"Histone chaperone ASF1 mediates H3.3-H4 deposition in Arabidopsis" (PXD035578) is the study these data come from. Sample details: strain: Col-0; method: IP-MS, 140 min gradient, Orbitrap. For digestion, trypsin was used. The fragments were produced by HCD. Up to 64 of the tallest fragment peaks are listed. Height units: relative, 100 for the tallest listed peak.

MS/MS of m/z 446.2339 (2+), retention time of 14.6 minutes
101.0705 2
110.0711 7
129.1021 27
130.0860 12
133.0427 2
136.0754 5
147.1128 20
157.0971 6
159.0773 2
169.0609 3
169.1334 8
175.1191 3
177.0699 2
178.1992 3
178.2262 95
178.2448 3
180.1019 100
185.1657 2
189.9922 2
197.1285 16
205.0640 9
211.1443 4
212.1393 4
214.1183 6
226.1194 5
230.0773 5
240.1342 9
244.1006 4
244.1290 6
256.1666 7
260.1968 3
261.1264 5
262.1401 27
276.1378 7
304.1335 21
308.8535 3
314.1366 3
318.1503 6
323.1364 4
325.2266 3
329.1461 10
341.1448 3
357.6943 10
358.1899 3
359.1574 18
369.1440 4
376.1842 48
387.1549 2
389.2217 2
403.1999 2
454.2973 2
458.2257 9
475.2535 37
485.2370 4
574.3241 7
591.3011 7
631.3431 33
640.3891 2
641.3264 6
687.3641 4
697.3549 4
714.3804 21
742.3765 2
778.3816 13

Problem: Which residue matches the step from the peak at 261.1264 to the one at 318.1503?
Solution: It works out to 57.0239, which fits glycine (G) (residue mass 57.0215).

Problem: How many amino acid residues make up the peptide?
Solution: 8 residues.

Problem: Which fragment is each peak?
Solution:
y1-H2O: 129.1021
y1-NH3: 130.0860
y1: 147.1128
b2-CH4SO: 197.1285
y2-H2O: 244.1290
int GVV: 256.1666
b2: 261.1264
y2: 262.1401
int M(+15.99)GV: 304.1335
b3: 318.1503
int VND: 329.1461
y3-NH3: 359.1574
y3: 376.1842
int M(+15.99)GVV: 403.1999
y4-NH3: 458.2257
y4: 475.2535
y5: 574.3241
y6: 631.3431
y7-CH4SO: 714.3804
y7: 778.3816

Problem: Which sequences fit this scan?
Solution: IM(+15.99)GVVNDK
Probability: 99%

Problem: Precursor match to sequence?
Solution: We calculate m/z 446.2339, so the error is +0.1 ppm.

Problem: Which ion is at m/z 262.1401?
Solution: m/z 262.1401 = y2; the last 2 residues (DK), charge 1+.

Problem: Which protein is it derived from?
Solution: Ribosomal RNA processing protein 1 homolog (AXX17_At5g20560, A0A178U9N3), residues 204 to 211 (other genes whose proteins hold it: 4).

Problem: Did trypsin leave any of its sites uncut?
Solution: None present.